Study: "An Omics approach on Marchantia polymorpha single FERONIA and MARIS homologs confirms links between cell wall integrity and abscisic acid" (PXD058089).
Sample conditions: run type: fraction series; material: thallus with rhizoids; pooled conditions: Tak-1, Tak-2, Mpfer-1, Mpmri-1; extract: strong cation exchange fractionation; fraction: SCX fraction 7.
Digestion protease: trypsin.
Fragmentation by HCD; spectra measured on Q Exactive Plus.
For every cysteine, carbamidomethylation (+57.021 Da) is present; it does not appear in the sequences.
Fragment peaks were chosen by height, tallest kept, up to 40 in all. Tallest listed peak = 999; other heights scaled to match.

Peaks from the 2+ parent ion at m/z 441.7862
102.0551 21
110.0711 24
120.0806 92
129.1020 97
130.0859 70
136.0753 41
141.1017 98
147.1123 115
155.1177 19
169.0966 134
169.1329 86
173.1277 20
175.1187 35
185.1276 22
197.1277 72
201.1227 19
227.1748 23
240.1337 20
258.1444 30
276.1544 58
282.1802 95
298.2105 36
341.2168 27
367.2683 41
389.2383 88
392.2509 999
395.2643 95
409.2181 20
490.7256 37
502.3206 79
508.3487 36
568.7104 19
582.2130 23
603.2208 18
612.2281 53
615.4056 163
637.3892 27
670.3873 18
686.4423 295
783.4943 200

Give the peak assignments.
147.11 = y1 +K, 276.15 = y2 +E, 389.24 = y3 +I, 502.32 = y4 +I, 615.41 = y5 +L, 686.44 = y6 +A, 783.49 = y7 +P, 392.25 = y7 2+, 197.13 = b2 +VP, 129.10 = y1-H2O, 130.09 = y1-NH3, 258.14 = y2-H2O, 169.13 = a2, 141.10 = internal-PA-CO, 169.10 = internal-PA, 185.13 = internal-AL, 227.17 = internal-LI, 282.18 = internal-PAL, 298.21 = internal-ALI, 395.26 = internal-PALI, 508.35 = internal-PALII, 637.39 = internal-PALIIE, 102.06 = immonium E

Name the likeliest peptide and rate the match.
VPALIIEK (0.99)

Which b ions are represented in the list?
b2.

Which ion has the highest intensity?
The peak at m/z 392.2509 is the ion y7 2+, which here means the last 7 residues (PALIIEK), charge 2+.

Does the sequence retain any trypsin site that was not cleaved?
None present.

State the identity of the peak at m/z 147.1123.
The peak at m/z 147.1123 belongs to y1, i.e. the last residue (K), charge 1+.